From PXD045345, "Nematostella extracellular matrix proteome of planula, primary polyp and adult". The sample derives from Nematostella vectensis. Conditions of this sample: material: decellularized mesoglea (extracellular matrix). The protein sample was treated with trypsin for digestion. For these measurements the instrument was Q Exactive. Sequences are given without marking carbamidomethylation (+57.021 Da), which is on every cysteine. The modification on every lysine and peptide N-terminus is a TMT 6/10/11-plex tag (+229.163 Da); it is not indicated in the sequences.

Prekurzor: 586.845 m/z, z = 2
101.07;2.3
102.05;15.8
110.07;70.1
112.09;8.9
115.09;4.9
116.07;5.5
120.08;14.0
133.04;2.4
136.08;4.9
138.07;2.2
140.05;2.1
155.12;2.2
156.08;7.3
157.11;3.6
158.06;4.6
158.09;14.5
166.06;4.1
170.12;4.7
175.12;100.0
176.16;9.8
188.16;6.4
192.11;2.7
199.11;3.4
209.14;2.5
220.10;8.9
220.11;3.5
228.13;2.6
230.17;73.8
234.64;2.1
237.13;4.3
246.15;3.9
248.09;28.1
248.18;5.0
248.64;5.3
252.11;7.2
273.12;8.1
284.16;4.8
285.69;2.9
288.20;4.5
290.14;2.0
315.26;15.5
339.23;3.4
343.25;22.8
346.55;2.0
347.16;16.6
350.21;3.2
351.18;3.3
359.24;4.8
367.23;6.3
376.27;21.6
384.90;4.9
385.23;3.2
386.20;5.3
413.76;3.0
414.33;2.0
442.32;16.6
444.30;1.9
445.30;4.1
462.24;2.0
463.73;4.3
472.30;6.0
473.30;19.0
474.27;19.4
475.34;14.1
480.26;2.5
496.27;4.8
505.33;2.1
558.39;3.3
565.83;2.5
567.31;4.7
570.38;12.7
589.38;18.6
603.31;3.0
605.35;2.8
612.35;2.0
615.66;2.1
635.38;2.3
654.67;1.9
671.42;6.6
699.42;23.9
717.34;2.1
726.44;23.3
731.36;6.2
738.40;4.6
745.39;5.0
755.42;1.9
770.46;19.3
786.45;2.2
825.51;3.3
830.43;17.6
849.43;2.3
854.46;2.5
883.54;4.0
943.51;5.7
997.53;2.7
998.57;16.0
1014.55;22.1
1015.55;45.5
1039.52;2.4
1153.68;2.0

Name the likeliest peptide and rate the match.
LVQEALDR (firm, 99%)

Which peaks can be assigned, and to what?
mz,ion
101.07,immonium Q
102.05,immonium E
112.09,immonium R-NH3
157.11,y1-H2O
158.09,y1-NH3
175.12,y1
230.17,intact tag
273.12,y2-NH3
290.14,y2
315.26,a1
343.25,b1
386.20,y3-NH3
414.33,a2
442.32,b2
474.27,y4
570.38,b3
603.31,y5
671.42,a4
699.42,b4
731.36,y6
770.46,b5
830.43,y7
883.54,b6
998.57,b7

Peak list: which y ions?
y1, y2, y4, y5, y6 and y7.

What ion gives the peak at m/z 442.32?
Peak m/z 442.32 -> b2: the first 2 residues (LV), charge 1+.

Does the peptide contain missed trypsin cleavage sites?
Count: 0.